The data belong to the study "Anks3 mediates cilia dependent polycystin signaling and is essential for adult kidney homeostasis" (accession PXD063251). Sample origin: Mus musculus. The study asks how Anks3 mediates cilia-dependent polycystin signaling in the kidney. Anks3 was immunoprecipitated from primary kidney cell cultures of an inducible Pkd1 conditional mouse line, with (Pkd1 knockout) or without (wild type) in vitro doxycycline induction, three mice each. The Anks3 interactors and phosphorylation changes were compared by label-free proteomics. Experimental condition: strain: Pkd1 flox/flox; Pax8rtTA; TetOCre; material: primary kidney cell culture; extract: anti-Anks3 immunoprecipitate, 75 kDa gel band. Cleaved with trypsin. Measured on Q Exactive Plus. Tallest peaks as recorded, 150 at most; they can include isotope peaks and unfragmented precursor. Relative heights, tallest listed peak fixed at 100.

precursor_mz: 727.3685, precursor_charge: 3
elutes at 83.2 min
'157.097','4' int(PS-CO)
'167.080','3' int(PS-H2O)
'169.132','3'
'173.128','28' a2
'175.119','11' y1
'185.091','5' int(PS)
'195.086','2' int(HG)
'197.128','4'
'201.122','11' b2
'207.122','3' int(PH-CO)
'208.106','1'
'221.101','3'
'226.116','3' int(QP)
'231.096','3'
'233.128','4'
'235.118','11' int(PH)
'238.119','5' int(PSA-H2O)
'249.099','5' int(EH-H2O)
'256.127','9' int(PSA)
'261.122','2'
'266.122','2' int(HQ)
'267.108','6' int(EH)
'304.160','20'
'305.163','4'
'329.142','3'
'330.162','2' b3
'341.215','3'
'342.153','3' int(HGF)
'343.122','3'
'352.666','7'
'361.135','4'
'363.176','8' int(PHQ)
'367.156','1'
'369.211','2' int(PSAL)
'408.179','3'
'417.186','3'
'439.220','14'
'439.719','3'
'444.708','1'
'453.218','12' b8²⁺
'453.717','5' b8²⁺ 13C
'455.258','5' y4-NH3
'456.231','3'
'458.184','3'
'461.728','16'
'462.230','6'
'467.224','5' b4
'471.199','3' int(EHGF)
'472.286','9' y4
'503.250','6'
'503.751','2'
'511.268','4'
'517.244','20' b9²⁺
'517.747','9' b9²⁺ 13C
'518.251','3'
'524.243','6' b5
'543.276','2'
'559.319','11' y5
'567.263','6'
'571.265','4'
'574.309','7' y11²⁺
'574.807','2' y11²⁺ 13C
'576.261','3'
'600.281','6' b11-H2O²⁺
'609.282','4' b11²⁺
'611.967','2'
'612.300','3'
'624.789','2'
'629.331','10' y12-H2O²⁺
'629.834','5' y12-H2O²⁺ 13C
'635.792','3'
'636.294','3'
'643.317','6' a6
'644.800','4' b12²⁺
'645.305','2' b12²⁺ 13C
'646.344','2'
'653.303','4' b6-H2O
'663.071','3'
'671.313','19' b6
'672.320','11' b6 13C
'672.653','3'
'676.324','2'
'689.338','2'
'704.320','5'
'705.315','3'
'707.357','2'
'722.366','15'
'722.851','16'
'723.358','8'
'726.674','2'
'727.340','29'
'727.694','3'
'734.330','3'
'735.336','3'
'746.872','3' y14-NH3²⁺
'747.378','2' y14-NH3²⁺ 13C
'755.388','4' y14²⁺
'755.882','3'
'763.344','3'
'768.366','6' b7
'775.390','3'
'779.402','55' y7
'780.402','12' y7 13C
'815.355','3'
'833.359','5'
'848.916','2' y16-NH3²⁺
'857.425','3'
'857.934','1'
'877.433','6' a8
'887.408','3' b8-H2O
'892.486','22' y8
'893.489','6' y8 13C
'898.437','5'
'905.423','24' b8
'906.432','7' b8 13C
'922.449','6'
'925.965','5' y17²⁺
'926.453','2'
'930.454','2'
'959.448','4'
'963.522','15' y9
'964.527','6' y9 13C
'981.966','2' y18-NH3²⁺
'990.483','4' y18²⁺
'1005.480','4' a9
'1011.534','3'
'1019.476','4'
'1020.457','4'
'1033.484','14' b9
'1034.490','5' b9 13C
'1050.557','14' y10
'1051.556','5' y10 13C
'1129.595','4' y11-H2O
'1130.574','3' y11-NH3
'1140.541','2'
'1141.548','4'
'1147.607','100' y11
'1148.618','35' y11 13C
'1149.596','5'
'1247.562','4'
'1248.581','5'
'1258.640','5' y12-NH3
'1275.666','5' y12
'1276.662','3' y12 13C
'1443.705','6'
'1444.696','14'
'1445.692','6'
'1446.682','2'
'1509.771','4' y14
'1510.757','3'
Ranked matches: {"TVEHGFPHQPSALGYSPSLR": "99%"}
PTMs: none
Molecular formula: C98H146N28O29
Monoisotopic mass: 2179.0811 Da
Bonds covered: 15 of 19
Protein match: LLGL scribble cell polarity complex component 2 (Llgl2, Q3TJ91)
Organism: Mus musculus
Order taken from the database: T1-V2, G14-Y15, P17-L19
Probable co-eluting peptide: YPSGSEIPVVEDEEKVDER, charge 3, m/z 726.35; its peaks: b2 261.122, y2 304.160, y4 518.251, b7 734.330, y6 775.390, b9 930.454, y10 1247.562